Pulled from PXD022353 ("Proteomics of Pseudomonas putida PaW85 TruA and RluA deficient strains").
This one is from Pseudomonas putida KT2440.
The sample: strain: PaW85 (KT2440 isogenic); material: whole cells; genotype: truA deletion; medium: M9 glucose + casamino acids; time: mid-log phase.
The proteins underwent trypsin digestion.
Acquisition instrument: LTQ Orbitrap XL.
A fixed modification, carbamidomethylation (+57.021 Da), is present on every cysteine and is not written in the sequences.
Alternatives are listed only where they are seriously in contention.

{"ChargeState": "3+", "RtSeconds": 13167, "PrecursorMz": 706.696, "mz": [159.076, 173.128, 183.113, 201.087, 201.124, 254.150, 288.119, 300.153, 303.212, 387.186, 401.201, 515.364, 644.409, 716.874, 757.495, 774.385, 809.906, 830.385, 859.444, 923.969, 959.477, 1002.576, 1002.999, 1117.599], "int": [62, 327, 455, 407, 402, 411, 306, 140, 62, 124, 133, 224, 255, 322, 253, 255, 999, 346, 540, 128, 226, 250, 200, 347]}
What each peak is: 303.212 y2, 515.364 y4, 644.409 y5, 757.495 y6, 1002.576 y8, 1117.599 y9, 716.874 y12^2, 774.385 y13^2, 809.906 y14^2, 859.444 y15^2, 923.969 y16^2, 959.477 y17^2, 1002.999 y18^2, 201.124 b2, 401.201 b4, 183.113 b2-18, 254.150 b3-18, 173.128 a2, 159.076 SA internal, 201.087 AE internal, 288.119 SAE internal, 300.153 AEV internal, 387.186 SAEV internal
Best candidate: LSAEVADSDLDNMLEVLRK
Confidence: 0.99
Modifications: none
Formula: C89H152N24O33S
Calculated monoisotopic mass: 2117.0674 Da
Explained intensity: 95%
Cleavages seen: 13 of 18
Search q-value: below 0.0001
From protein: Trigger factor (tig, Q88KJ1)
Protein positions: 128-146
Stretches of unproven order: S8-L10, N12-M13, V16-L17, R18-K19